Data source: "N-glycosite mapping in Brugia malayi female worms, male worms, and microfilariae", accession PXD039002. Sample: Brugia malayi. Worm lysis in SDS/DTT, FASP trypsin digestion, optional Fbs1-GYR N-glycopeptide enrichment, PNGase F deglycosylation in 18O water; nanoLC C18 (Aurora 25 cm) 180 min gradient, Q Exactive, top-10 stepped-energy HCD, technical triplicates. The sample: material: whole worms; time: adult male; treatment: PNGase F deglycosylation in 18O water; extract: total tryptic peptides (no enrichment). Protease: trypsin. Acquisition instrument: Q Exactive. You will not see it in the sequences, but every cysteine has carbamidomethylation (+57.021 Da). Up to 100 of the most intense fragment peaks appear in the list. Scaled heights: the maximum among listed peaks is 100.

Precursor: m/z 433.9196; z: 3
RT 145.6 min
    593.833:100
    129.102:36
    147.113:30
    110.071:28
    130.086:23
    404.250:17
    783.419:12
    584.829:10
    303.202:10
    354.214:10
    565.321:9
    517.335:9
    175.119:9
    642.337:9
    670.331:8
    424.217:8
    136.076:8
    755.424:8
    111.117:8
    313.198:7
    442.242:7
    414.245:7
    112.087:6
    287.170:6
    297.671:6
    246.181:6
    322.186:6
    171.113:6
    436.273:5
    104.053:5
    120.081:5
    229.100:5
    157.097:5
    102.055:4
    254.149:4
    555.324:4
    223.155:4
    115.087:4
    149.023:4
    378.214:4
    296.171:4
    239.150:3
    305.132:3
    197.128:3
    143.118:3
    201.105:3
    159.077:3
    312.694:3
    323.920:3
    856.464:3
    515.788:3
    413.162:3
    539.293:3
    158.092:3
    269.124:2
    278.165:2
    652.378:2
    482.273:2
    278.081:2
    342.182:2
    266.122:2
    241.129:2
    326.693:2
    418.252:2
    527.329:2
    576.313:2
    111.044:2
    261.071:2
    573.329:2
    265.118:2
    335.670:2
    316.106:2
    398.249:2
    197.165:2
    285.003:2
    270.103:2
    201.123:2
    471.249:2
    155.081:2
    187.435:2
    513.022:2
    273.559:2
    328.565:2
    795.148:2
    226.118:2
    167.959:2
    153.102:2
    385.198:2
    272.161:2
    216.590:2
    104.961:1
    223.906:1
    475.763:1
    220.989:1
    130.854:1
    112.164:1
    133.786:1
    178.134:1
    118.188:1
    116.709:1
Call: IGVREPMLTGVK (confidence 0.99)
Explained intensity: 60%
Bonds covered: 10 of 11
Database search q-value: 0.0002
Protein: ATP synthase subunit alpha (Bm13837, A0A0K0IZ73)
Protein positions: 166-177
Observed mass: 1298.737 Da
Assigned peaks: y1 = 147.113, y2 = 246.181, y3 = 303.202, y4 = 404.250, y5 = 517.335, y9++ = 515.788, y10++ = 565.321, y11++ = 593.833, b2 = 171.113, b5 = 555.324, b5++ = 278.165, b6 = 652.378, b6++ = 326.693, b7 = 783.419, y1-H2O = 129.102, y1-NH3 = 130.086, y8-H2O = 856.464, y11-H2O++ = 584.829, b2-H2O = 153.102, a2 = 143.118, a5 = 527.329, a7 = 755.424, GV internal = 157.097, TG internal = 159.077, PM-CO internal = 201.105, PM internal = 229.100, LTG-H2O internal = 254.149, LTG internal = 272.161, GVR internal = 313.198, PML internal = 342.182, GVRE internal = 442.242, VREP internal = 482.273, imm(E) = 102.055, imm(M) = 104.053, imm(R-NH3) = 112.087